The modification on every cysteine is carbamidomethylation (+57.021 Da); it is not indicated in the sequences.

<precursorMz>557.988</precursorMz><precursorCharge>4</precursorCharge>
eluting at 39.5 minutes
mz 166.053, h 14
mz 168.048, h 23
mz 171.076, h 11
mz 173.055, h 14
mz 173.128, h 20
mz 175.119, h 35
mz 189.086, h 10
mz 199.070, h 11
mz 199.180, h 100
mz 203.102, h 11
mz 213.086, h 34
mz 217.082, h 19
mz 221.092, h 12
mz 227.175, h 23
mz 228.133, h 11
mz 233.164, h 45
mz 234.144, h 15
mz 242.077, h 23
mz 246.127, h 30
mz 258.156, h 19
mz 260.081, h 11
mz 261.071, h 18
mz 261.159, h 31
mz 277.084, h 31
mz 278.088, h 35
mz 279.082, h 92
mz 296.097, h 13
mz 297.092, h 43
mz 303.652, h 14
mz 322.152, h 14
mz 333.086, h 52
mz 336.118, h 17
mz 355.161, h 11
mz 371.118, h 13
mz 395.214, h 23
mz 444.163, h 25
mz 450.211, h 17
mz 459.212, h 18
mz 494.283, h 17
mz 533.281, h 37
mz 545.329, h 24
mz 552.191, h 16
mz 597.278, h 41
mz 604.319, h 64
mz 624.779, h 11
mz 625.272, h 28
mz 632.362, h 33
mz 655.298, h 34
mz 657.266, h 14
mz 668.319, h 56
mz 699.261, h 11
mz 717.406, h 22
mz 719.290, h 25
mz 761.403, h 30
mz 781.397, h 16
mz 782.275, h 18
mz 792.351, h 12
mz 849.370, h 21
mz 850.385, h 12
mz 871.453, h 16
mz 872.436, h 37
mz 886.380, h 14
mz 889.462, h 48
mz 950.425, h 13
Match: no peptide assigned

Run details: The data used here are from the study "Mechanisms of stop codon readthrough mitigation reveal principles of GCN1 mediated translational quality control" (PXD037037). Organisms in this study: Caenorhabditis elegans and Homo sapiens. Protein digestion was performed with trypsin. Precursors were fragmented using HCD; instrument: Q Exactive HF.